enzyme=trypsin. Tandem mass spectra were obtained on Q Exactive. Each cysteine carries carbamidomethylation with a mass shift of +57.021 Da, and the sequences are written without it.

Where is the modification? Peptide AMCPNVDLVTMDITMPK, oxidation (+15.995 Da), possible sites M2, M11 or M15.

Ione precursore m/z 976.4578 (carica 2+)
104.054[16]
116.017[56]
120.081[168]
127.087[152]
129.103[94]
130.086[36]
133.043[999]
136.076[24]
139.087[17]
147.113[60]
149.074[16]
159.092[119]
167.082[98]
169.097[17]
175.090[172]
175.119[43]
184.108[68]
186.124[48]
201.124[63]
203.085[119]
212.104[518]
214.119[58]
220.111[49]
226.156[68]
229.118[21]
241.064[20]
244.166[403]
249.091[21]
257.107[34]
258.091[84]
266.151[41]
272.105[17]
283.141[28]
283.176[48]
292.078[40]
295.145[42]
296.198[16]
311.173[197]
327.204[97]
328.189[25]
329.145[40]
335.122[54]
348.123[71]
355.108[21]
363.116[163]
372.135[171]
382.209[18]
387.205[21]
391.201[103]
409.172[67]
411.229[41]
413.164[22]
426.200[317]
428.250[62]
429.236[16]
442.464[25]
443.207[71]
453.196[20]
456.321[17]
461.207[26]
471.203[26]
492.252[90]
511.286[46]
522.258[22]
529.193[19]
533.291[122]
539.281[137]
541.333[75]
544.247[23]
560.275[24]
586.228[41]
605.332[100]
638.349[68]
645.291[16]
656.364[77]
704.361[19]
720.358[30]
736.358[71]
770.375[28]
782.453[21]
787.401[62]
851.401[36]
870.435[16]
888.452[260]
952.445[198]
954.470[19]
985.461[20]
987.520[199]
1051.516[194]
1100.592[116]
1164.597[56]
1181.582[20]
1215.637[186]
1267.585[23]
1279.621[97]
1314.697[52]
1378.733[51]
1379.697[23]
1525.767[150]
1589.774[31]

Site: M15. Peptide: AMCPNVDLVTMDITM[Oxidation]PK. The observation of y3 at 391.201, y4 at 492.252 and y5 at 605.332 is consistent with M15 and inconsistent with M11. M15 accounts for b3 at 363.116, y8 at 952.445 and y9 at 1051.516, which M2 cannot do.

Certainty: very high
Explained peaks: y1 +K = 147.11, y2 +P = 244.17, y3 +M[Oxidation] = 391.20, y4 +T = 492.25, y5 +I = 605.33, y6 +D = 720.36, y7 +M = 851.40, y8 +T = 952.45, y9 +V = 1051.52, y10 +L = 1164.60, y11 +D = 1279.62, y14 +PNV = 1589.77, b2 +AM = 203.09, b3 +C = 363.12, y1-18 = 129.10, y1-17 = 130.09, y2-18 = 226.16, y3-64 = 327.20, y4-64 = 428.25, y5-64 = 541.33, y6-64 = 656.36, y7-64 = 787.40, y8-64 = 888.45, y9-64 = 987.52, y11-64 = 1215.64, y12-64 = 1314.70, a2 = 175.09, a3 = 335.12, PNV internal = 311.17, VDL internal = 328.19, NVD internal = 329.15, TMD internal = 348.12, CPN internal = 372.14, PNVD internal = 426.20, DLVT internal = 429.24, TMDI internal = 461.21, CPNV internal = 471.20, PNVDL internal = 539.28, PNVDLV internal = 638.35, M immonium = 104.05, C(cam) immonium = 133.04